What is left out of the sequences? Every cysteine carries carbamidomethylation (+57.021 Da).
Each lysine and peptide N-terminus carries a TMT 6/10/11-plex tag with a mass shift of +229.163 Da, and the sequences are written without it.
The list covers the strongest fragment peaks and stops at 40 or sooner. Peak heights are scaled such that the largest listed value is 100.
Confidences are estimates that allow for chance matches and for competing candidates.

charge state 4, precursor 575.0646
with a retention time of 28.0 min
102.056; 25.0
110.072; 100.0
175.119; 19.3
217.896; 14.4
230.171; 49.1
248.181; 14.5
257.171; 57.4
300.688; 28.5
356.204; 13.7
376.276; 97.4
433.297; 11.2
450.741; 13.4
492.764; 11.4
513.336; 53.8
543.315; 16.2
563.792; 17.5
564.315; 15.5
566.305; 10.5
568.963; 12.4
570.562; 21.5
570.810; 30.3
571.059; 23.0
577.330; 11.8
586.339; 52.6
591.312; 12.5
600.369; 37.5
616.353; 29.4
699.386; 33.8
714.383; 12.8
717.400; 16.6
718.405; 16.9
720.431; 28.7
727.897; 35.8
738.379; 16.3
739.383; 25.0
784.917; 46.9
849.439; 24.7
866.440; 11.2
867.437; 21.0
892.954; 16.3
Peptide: ERPPTFLTPEGNESHK (fairly high)
PTMs: only the fixed ones | Monoisotopic mass: 2296.2217 Da | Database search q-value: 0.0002 | Measured neutral mass: 2296.229 Da
Peak identities: Imm-E at 102.06 | Imm-H at 110.07 | whole tag at 230.17 | y2++ at 257.17 | y3++ at 300.69 | y4-H2O++ at 356.20 | y1 at 376.28 | y6++ at 450.74 | y2 at 513.34 | y8++ at 563.79 | precursor-H2O++++ at 570.56 | precursor-NH3++++ at 570.81 | precursor-NH3++++ isotope at 571.06 | b8-H2O++ at 577.33 | b8++ at 586.34 | y3 at 600.37 | b10++ at 699.39 | b11++ at 727.90 | b12++ at 784.92 | b13++ at 849.44 | b14++ at 892.95
Probable second peptide in the scan: ISADTHQFSVTER (3+, m/z 573.97): y1 at 175.12 | y5 at 591.31 | b4 at 616.35 | b5 at 717.40 | y6 at 738.38 | y7 at 866.44

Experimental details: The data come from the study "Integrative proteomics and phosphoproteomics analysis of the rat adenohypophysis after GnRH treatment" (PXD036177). The biological source of the sample is Rattus norvegicus. The sample: material: adenohypophysis; multiplexed conditions: negative control and GnRH (gonadorelin) treated. Peptides were produced with trypsin as the protease. The measurements used Q Exactive HF as the mass spectrometer and HCD for fragmentation.